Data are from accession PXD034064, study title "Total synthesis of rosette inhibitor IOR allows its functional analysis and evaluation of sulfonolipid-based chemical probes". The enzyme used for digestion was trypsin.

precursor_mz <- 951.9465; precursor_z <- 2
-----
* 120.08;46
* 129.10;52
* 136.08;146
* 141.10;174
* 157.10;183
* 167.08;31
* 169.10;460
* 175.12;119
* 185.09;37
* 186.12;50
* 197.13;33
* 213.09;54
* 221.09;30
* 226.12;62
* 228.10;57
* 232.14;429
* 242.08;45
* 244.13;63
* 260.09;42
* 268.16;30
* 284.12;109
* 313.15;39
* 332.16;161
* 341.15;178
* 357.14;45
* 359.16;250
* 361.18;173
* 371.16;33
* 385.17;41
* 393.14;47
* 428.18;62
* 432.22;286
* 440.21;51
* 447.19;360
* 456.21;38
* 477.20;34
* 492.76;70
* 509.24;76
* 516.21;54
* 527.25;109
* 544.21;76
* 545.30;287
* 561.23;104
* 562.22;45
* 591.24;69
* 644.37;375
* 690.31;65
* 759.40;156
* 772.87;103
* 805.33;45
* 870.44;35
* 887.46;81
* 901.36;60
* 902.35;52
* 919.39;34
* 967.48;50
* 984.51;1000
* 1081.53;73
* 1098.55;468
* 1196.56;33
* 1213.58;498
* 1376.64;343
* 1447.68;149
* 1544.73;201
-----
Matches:
* VGSDPAYDNPQDVLAEGR [99%]
Precursor mass error: +1.5 ppm
Intensity explained: 92%
From protein: SHC-transforming protein 1 (PTSG_05060, F2U9E5)
Residues: 306-323
Taxon: Salpingoeca rosetta
Stretches of unproven order: V1-G2
Matched peaks: 129.10 (a(2)), 136.08 (immonium Y), 141.10 (int. PA-28), 157.10 (b(2)), 169.10 (int. PA), 175.12 (y(1)), 185.09 (int. DP-28), 213.09 (int. DP), 226.12 (b(3)-18), 232.14 (y(2)), 242.08 (int. GSD-18), 244.13 (b(3)), 260.09 (int. GSD), 284.12 (int. DPA), 332.16 (int. PAY), 341.15 (b(4)-18), 357.14 (int. GSDP), 359.16 (b(4)), 361.18 (y(3)), 371.16 (int. SDPA), 393.14 (int. YDN), 432.22 (y(4)), 440.21 (int. PQDV), 447.19 (int. DPAY), 456.21 (b(5)), 492.76 (y(9)(2+)), 509.24 (b(6)-18), 527.25 (b(6)), 545.30 (y(5)), 561.23 (int. PAYDN), 644.37 (y(6)), 690.31 (b(7)), 759.40 (y(7)), 772.87 (y(14)(2+)), 870.44 (y(8)-17), 887.46 (y(8)), 901.36 (b(9)-18), 902.35 (b(9)-17), 919.39 (b(9)), 967.48 (y(9)-17), 984.51 (y(9)), 1081.53 (y(10)-17), 1098.55 (y(10)), 1196.56 (y(11)-17), 1213.58 (y(11)), 1376.64 (y(12)), 1447.68 (y(13)), 1544.73 (y(14))